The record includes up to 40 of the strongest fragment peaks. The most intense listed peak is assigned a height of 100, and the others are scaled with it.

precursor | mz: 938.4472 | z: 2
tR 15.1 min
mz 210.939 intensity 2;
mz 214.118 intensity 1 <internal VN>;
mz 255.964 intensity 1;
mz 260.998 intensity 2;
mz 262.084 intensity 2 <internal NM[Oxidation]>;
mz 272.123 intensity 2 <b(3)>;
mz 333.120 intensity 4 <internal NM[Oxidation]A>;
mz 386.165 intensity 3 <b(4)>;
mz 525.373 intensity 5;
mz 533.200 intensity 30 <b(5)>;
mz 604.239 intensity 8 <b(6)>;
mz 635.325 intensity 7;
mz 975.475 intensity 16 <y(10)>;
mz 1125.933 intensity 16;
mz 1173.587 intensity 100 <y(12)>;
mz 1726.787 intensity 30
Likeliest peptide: [Formyl]-SGVNM[Oxidation]AVPTGGSQSNIQGK [about even]
Precursor neutral mass: 1874.880 Da

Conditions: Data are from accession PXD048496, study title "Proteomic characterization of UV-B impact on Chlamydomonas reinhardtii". The sample comes from Chlamydomonas reinhardtii. Recorded for this sample: material: cells, membrane-enriched pellet; treatment: UV-B; time: 16 h; medium: High Salt Medium. Digestion protease: trypsin. Measurements were performed with Q Exactive HF as the instrument.